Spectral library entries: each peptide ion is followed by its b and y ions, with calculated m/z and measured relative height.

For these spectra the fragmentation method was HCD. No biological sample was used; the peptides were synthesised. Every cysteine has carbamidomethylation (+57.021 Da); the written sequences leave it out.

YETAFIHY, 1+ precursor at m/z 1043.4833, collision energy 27
BEGIN PEAKS
293.113,48 = b_2
319.140,999 = y_2
394.161,67 = b_3
432.224,249 = y_3
465.198,100 = b_4
579.293,126 = y_4
612.266,220 = b_5
650.330,59 = y_5
725.350,140 = b_6
751.377,122 = y_6
862.409,394 = b_7
880.420,83 = y_7
END PEAKS

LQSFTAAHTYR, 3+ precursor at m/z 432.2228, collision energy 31
BEGIN PEAKS
175.119,549 = y_1
242.150,552 = b_2
288.648,367 = y_4^2
324.167,276 = y_5^2
329.182,73 = b_3
338.182,269 = y_2
359.685,354 = y_6^2
410.209,999 = y_7^2
439.230,642 = y_3
483.743,325 = y_8^2
527.259,983 = y_9^2
576.289,887 = y_4
577.298,292 = b_5
647.326,950 = y_5
648.335,306 = b_6
718.363,923 = y_6
719.372,412 = b_7
819.411,947 = y_7
966.479,133 = y_8
1053.511,66 = y_9
END PEAKS

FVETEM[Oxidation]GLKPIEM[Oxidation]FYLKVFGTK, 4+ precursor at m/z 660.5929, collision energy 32
BEGIN PEAKS
147.113,436 = y_1
247.144,999 = b_2
305.182,162 = y_3
376.187,97 = b_3
396.753,85 = y_7^2
452.250,270 = y_4
478.284,118 = y_8^2
526.260,84 = b_9^2
551.319,358 = y_5
551.818,121 = y_9^2
625.336,238 = y_10^2
678.698,67 = y_17^3
679.414,379 = y_6
689.857,117 = y_11^2
695.850,85 = b_12^2
721.712,200 = y_18^3
746.399,86 = y_12^2
755.395,665 = y_19^3
794.926,708 = y_13^2
798.409,984 = y_20^3
831.432,308 = y_21^3
831.753,207 = b_21^3
858.973,298 = y_14^2
915.515,81 = y_15^2
944.026,185 = y_16^2
955.561,473 = y_8
1017.544,171 = y_17^2
1082.065,116 = y_18^2
1102.630,268 = y_9
1132.589,117 = y_19^2
1249.665,87 = y_10
1588.844,82 = y_13
END PEAKS

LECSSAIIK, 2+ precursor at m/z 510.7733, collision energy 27
BEGIN PEAKS
147.113,149 = y_1
243.134,446 = b_2
260.197,100 = y_2
373.281,23 = y_3
389.710,169 = y_7^2
403.165,21 = b_3
531.350,60 = y_5
618.382,219 = y_6
761.350,23 = b_7
778.413,999 = y_7
874.434,22 = b_8
907.455,230 = y_8
END PEAKS

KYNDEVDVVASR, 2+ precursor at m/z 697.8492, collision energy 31
BEGIN PEAKS
175.119,357 = y_1
262.151,76 = y_2
292.166,226 = b_2
333.188,203 = y_3
373.214,24 = y_7^2
406.208,75 = b_3
432.257,158 = y_4
521.235,222 = b_4
531.325,457 = y_5
531.759,27 = b_9^2
552.270,21 = y_10^2
633.802,30 = y_11^2
646.352,424 = y_6
650.278,52 = b_5
745.420,438 = y_7
749.346,86 = b_6
864.373,126 = b_7
874.463,457 = y_8
963.442,72 = b_8
989.490,376 = y_9
1062.510,67 = b_9
1103.533,999 = y_10
1133.547,30 = b_10
1266.596,808 = y_11
END PEAKS

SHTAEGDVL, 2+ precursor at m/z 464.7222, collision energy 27
BEGIN PEAKS
132.102,492 = y_1
225.098,62 = b_2
231.170,71 = y_2
326.146,45 = b_3
349.641,43 = b_7^2
397.183,35 = b_4
399.175,13 = b_8^2
526.226,105 = b_5
583.247,42 = b_6
698.274,999 = b_7
797.342,511 = b_8
END PEAKS

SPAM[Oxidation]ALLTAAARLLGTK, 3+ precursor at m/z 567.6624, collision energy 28
BEGIN PEAKS
147.113,139 = y_1
185.092,466 = b_2
248.160,36 = y_2
256.129,320 = b_3
305.182,124 = y_3
379.748,13 = y_7^2
403.165,199 = b_4
415.266,22 = y_8^2
418.266,29 = y_4
450.785,55 = y_9^2
474.202,89 = b_5
501.309,197 = y_10^2
531.350,23 = y_5
557.851,396 = y_11^2
585.819,40 = b_12^2
587.286,86 = b_6
614.393,473 = y_12^2
642.361,60 = b_13^2
649.911,999 = y_13^2
687.451,18 = y_6
698.903,34 = b_14^2
700.370,39 = b_7
723.429,663 = y_14^2
758.948,991 = y_15^2
777.937,108 = b_16^2
801.417,14 = b_8
807.474,38 = y_16^2
829.525,74 = y_8
872.455,7 = b_9
900.562,72 = y_9
1001.610,107 = y_10
1114.694,50 = y_11
1227.778,10 = y_12
END PEAKS

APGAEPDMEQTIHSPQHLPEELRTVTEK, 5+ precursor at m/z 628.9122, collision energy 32
BEGIN PEAKS
147.113,215 = y_1
169.097,185 = b_2
226.119,241 = b_3
276.155,37 = y_2
297.156,81 = b_4
377.203,43 = y_3
401.219,76 = y_10^3
423.756,122 = y_7^2
426.198,147 = b_5
484.600,44 = y_12^3
488.277,38 = y_8^2
552.798,26 = y_9^2
559.637,38 = y_14^3
588.648,28 = y_15^3
601.325,999 = y_10^2
634.334,137 = y_16^3
638.278,136 = b_7
657.867,164 = y_11^2
672.029,45 = y_17^3
705.711,114 = y_18^3
726.396,65 = y_12^2
748.397,125 = y_19^3
769.319,83 = b_8
791.412,64 = y_20^3
838.952,168 = y_14^2
873.434,77 = y_22^3
882.468,124 = y_15^2
905.785,84 = y_23^3
950.997,60 = y_16^2
1201.642,217 = y_10
END PEAKS

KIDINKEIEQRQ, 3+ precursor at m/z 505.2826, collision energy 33
BEGIN PEAKS
147.076,115 = y_1
242.186,78 = b_2
280.643,8 = y_4^2
303.178,148 = y_2
337.185,44 = y_5^2
356.721,15 = b_6^2
357.213,124 = b_3
421.243,196 = b_7^2
431.236,539 = y_3
465.754,187 = y_7^2
470.297,84 = b_4
477.785,64 = b_8^2
522.775,278 = y_8^2
560.279,887 = y_4
579.317,275 = y_9^2
584.340,88 = b_5
606.335,9 = b_10^2
636.831,999 = y_10^2
673.363,990 = y_5
684.386,114 = b_11^2
693.373,805 = y_11^2
712.435,101 = b_6
802.405,533 = y_6
841.478,32 = b_7
930.500,90 = y_7
1044.543,74 = y_8
1157.627,8 = y_9
END PEAKS

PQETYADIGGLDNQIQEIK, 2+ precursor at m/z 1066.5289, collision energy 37
BEGIN PEAKS
147.113,116 = y_1
226.119,999 = b_2
260.197,153 = y_2
355.161,706 = b_3
389.239,43 = y_3
456.209,241 = b_4
517.298,228 = y_4
619.272,66 = b_5
630.382,153 = y_5
690.309,79 = b_6
758.441,35 = y_6
805.336,176 = b_7
872.484,127 = y_7
918.420,27 = b_8
987.511,67 = y_8
1100.595,13 = y_9
1157.616,57 = y_10
1214.638,147 = y_11
1260.574,15 = b_12
1327.722,74 = y_12
1374.617,12 = b_13
1442.749,39 = y_13
1513.786,38 = y_14
1676.849,15 = y_15
END PEAKS

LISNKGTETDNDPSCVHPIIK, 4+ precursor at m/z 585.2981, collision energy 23
BEGIN PEAKS
147.113,19 = y_1
227.175,177 = b_2
260.197,12 = y_2
304.200,5 = y_5^2
314.207,5 = b_3
350.864,6 = y_9^3
422.232,11 = b_8^2
433.749,7 = y_7^2
470.334,46 = y_4
472.756,7 = b_9^2
477.266,6 = y_8^2
499.245,12 = y_13^3
525.792,304 = y_9^2
530.269,13 = b_10^2
542.259,7 = y_14^3
583.305,36 = y_10^2
587.291,4 = b_11^2
607.393,24 = y_5
637.647,16 = y_17^3
640.327,45 = y_11^2
644.804,33 = b_12^2
675.662,17 = y_18^3
693.331,21 = b_13^2
693.665,16 = b_19^3
697.840,42 = y_12^2
704.672,999 = y_19^3
706.461,12 = y_6
714.414,4 = b_7
731.360,18 = b_20^3
736.847,3 = b_14^2
742.367,129 = y_20^3
748.364,41 = y_13^2
812.885,8 = y_14^2
843.457,15 = b_8
863.409,8 = y_15^2
866.492,15 = y_7
891.920,30 = y_16^2
944.505,3 = b_9
953.524,9 = y_8
955.967,7 = y_17^2
983.452,15 = b_18^2
1050.576,24 = y_9
1059.532,4 = b_10
END PEAKS

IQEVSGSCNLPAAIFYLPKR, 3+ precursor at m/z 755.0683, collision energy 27
BEGIN PEAKS
175.119,64 = y_1
242.150,785 = b_2
371.193,651 = b_3
400.267,314 = y_3
412.245,47 = y_6^2
468.787,22 = y_7^2
470.261,197 = b_4
504.305,34 = y_8^2
513.351,131 = y_4
557.293,65 = b_5
588.350,330 = y_10^2
614.314,25 = b_6
644.892,46 = y_11^2
676.414,199 = y_5
701.346,36 = b_7
701.914,35 = y_12^2
781.929,89 = y_13^2
823.482,369 = y_6
825.445,152 = y_14^2
853.956,378 = y_15^2
861.377,19 = b_8
897.472,835 = y_16^2
936.567,149 = y_7
947.006,371 = y_17^2
975.420,112 = b_9
1007.604,112 = y_8
1011.527,953 = y_18^2
1075.557,81 = y_19^2
1078.641,72 = y_9
1088.504,93 = b_10
1175.693,999 = y_10
1288.778,48 = y_11
1327.631,35 = b_13
1402.821,31 = y_12
1562.851,16 = y_13
END PEAKS

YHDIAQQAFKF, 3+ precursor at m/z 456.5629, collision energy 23
BEGIN PEAKS
166.086,245 = y_1
256.647,54 = y_4^2
265.124,17 = b_4^2
294.181,301 = y_2
300.642,146 = b_5^2
301.130,112 = b_2
320.676,62 = y_5^2
364.672,485 = b_6^2
384.706,55 = y_6^2
416.156,203 = b_3
428.701,219 = b_7^2
441.250,474 = y_3
464.220,91 = b_8^2
512.287,865 = y_4
529.241,693 = b_4
600.278,999 = b_5
602.809,18 = y_10^2
640.345,590 = y_5
728.336,472 = b_6
856.395,75 = b_7
927.432,40 = b_8
1074.500,48 = b_9
END PEAKS

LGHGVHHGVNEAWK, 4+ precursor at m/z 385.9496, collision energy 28
BEGIN PEAKS
147.113,999 = y_1
171.113,175 = b_2
246.798,75 = b_7^3
308.172,96 = b_3
333.192,863 = y_2
365.193,81 = b_4
369.693,79 = b_7^2
379.856,481 = b_11^3
398.204,729 = b_8^2
404.229,406 = y_3
447.738,379 = b_9^2
464.262,78 = b_5
476.569,79 = y_13^3
504.760,678 = b_10^2
533.272,91 = y_4
569.281,334 = b_11^2
601.320,218 = b_6
647.315,88 = y_5
END PEAKS